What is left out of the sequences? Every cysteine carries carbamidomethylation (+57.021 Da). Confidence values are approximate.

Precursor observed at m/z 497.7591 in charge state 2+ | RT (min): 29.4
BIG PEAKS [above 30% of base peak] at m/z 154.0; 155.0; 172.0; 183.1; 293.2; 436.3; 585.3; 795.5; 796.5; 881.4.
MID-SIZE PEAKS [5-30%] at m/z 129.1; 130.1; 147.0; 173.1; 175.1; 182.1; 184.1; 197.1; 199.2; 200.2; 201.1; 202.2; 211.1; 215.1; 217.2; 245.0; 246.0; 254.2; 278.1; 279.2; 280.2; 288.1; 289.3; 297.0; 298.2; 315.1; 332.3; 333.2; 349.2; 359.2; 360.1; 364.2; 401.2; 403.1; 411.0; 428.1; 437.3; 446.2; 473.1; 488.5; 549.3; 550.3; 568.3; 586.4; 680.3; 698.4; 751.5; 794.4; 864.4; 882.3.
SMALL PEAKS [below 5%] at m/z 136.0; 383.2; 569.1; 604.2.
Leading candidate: ISNMISAMK (prob. 99%)
Elemental formula: C41H75N11O13S2; Precursor mass error: +4.9 ppm; Matched intensity: 31%; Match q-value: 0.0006; Source protein: Beta-hexosaminidase subunit beta (HEXB, Q29548); Location: 365-373; Neutral mass: 993.504 Da
Labelled peaks: b2-H2O 183.1 | y8 881.4 | y4 436.3 | y5 549.3 | y1 147.0 | b2 201.1 | y7 794.4 | y1-H2O 129.1 | y2 278.1 | y8 isotope 882.3 | b3-NH3 298.2 | y3 349.2 | y6 680.3 | y8-NH3 864.4 | b3 315.1 | b4-H2O 428.1 | y4 isotope 437.3 | y5 isotope 550.3 | b4 446.2

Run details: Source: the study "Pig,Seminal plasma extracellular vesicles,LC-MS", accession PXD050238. The sample is from Sus scrofa domesticus. Sample details: strain: Yorkshire; material: seminal plasma extracellular vesicles; extract: ultracentrifugation-isolated vesicles, urea lysis, FASP trypsin digest. The protein sample was treated with trypsin for digestion. Peptides were fragmented with HCD and the spectra were recorded on Orbitrap Fusion. Fragment tolerance: 0.5 m/z.